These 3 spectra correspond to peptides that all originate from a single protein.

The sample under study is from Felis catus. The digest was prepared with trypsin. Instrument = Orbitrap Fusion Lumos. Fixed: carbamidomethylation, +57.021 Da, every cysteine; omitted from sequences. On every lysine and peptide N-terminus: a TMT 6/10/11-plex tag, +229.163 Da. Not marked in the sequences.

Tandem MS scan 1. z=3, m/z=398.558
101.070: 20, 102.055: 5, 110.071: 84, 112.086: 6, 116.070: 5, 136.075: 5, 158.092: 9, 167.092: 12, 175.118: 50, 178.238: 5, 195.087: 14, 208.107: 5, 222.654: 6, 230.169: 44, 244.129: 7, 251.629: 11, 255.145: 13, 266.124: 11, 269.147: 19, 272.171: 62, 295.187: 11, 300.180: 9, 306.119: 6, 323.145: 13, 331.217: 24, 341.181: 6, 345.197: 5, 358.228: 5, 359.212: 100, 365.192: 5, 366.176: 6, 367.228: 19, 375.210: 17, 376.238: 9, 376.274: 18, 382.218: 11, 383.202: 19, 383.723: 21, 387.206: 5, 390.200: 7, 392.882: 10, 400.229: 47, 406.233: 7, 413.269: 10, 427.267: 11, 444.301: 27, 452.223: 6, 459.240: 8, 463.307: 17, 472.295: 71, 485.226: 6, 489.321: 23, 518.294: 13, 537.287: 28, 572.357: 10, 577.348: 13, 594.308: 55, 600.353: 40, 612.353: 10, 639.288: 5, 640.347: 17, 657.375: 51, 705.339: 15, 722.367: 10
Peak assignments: 175.118 is y(1) +R, 272.171 is y(2) +P, 400.229 is y(3) +Q, 537.287 is y(4) +H, 269.147 is y(4)^2, 594.308 is y(5) +G, 722.367 is y(6) +Q, 359.212 is b(1) +E, 472.295 is b(2) +I, 600.353 is b(3) +Q, 657.375 is b(4) +G, 158.092 is y(1)-NH3, 255.145 is y(2)-NH3, 382.218 is y(3)-H2O, 383.202 is y(3)-NH3, 705.339 is y(6)-NH3, 640.347 is b(4)-NH3, 331.217 is a(1), 444.301 is a(2), 572.357 is a(3), 392.882 is p-NH3^3, 167.092 is internal GH-CO, 195.087 is internal GH, 266.124 is internal HQ, 323.145 is internal QGH, 101.070 is imm(Q), 102.055 is imm(E), 110.071 is imm(H), 112.086 is imm(R-NH3), 230.169 is whole tag
Putative peptide: EIQGHQPR 0.99

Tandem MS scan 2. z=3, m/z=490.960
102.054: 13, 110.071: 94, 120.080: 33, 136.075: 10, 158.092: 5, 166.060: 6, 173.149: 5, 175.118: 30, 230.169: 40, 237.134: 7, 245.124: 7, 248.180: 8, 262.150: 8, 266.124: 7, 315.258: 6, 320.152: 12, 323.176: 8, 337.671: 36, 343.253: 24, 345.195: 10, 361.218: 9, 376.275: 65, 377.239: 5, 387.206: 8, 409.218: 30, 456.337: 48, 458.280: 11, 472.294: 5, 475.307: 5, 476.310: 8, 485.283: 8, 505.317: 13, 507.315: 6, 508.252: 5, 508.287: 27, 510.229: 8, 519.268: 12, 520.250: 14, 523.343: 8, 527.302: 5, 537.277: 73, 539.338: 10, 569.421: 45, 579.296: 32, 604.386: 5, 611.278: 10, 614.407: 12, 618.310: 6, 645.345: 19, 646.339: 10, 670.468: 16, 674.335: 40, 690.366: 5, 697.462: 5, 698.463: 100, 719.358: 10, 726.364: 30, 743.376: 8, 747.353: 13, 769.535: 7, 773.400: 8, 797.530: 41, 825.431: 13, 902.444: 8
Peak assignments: 175.118 is y(1) +R, 262.150 is y(2) +S, 409.218 is y(3) +F, 537.277 is y(4) +Q, 674.335 is y(5) +H, 337.671 is y(5)^2, 773.400 is y(6) +V, 387.206 is y(6)^2, 902.444 is y(7) +E, 343.253 is b(1) +L, 456.337 is b(2) +I, 569.421 is b(3) +L, 698.463 is b(4) +E, 797.530 is b(5) +V, 158.092 is y(1)-NH3, 245.124 is y(2)-NH3, 519.268 is y(4)-H2O, 520.250 is y(4)-NH3, 315.258 is a(1), 670.468 is a(4), 769.535 is a(5), 485.283 is p-NH3^3, 237.134 is internal VH, 266.124 is internal HQ, 102.054 is imm(E), 110.071 is imm(H), 120.080 is imm(F), 230.169 is whole tag
Putative peptide: LILEVHQFSR 0.99

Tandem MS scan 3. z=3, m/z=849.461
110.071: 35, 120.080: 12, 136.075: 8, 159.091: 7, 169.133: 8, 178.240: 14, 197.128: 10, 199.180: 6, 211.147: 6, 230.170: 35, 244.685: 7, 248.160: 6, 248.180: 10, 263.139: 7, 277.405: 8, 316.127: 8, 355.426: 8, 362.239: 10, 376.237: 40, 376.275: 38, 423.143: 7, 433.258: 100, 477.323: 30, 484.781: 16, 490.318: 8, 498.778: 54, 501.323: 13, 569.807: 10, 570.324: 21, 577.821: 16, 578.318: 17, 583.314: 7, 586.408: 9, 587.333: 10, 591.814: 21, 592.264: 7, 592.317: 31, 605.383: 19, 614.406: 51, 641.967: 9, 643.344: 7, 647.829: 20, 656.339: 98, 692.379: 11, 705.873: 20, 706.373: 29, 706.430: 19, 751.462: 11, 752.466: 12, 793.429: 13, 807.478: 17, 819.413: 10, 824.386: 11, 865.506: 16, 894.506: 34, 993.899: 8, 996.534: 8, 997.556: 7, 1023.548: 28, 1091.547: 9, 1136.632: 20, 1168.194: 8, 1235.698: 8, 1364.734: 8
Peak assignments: 376.275 is y(1) +K, 477.323 is y(2) +T, 605.383 is y(3) +Q, 706.430 is y(4) +T, 807.478 is y(5) +T, 894.506 is y(6) +S, 1023.548 is y(7) +E, 1136.632 is y(8) +L, 1235.698 is y(9) +V, 1364.734 is y(10) +E, 501.323 is b(3) +LTG, 614.406 is b(4) +L, 751.462 is b(5) +H, 376.237 is b(5)^2, 865.506 is b(6) +N, 433.258 is b(6)^2, 498.778 is b(7)^2 +M, 591.814 is b(8)^2 +W, 656.339 is b(9)^2 +E, 705.873 is b(10)^2 +V, 647.829 is b(9)-NH3^2, 586.408 is a(4), 316.127 is internal WE, 110.071 is imm(H), 159.091 is imm(W), 230.170 is whole tag, 592.317 is b(8)^2 M+1, 706.373 is b(10)^2 M+1
Putative peptide: LTGLHNMWEVLESTTQTK 0.99

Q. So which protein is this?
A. Spectrin beta chain (SPTBN1, A0ABI7VQT8).